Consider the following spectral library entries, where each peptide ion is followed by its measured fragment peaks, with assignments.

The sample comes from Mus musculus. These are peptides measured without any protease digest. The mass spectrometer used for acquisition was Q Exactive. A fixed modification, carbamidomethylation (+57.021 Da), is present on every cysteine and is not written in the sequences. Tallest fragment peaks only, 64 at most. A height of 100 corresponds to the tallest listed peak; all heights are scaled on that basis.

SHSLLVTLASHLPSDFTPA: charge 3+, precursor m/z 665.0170
101.07 3
102.06 5
110.07 11 imm(H)
120.08 25 imm(F)
129.10 28
130.05 2
136.08 14
141.10 2
143.12 2
159.09 3
169.10 2 y2-H2O
169.13 3
173.13 2 internal-SL-CO
185.09 3 internal-PS
187.11 100 y2
197.10 3 a2
199.11 2 internal-TP
201.12 4 internal-SL
207.10 3
208.07 2
215.14 3 internal-TL
225.10 22 b2
229.12 2
288.16 3 y3
294.12 3 b3-H2O
300.12 5 internal-PSD
309.16 2
312.13 6 b3
371.24 2
407.20 4 b4-H2O
409.22 2 internal-LASH
419.19 3
425.21 6 b4
447.19 2 internal-PSDF
530.23 4
538.30 10 b5
548.23 2 internal-PSDFT
619.36 3 b6-H2O
623.36 4
637.37 7 b6
720.41 3 b7-H2O
722.42 5
738.41 4 b7
770.91 2 b15-H2O++
771.41 3 b15-H2O++ isotope
833.47 2
835.50 2
851.51 2 b8
853.45 3 b16++
854.43 3
873.98 2
904.48 2
922.52 5 b9
1009.57 2 b10
1035.61 3
1069.53 2
1128.61 2 b11-H2O
1146.63 5 b11
1259.72 12 b12
1558.82 21 b15
1677.90 5
1762.92 3
1788.93 10 b17-H2O
1806.96 4 b17
ID confidence: very strong, 99%

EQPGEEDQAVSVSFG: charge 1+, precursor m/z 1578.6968
138.05 6
204.09 6
284.12 17 internal-PGE
413.16 30 internal-PGEE
444.17 5 internal-EDQA
510.18 7
523.21 6
524.20 6
528.19 46 internal-PGEED
541.22 5 b5
543.24 9
545.22 10
638.24 16
652.25 11
656.25 52 internal-PGEEDQ
673.28 4
699.29 6
709.28 10
710.27 8
727.29 48
767.28 12 b7-H2O
784.30 4
785.30 6 b7
794.41 7 y8
798.36 12
808.34 8
809.33 13
826.35 91
838.32 14
878.34 7
895.36 36
913.36 33
937.39 8
948.37 4
949.36 7
954.40 6
956.39 6 a9
966.37 80 b9-H2O
972.42 6
984.39 48 b9
994.44 33
1012.45 16
1038.45 4
1048.42 4
1055.46 6 a10
1065.44 36 b10-H2O
1067.42 4
1081.47 7
1083.45 100 b10
1099.48 9
1134.46 6
1152.48 26 b11-H2O
1170.49 19 b11
1233.53 9
1251.54 43 b12-H2O
1269.55 38 b12
1303.57 7 y13-H2O
1321.58 88 y13
1338.57 8 b13-H2O
1356.59 12 b13
1485.65 4 b14-H2O
1486.64 9 b14-NH3
1504.65 7
1580.66 4
ID confidence: strong, 85%
Not ruled out: EQPGEDEQAVSVSFG (very weak, 15%)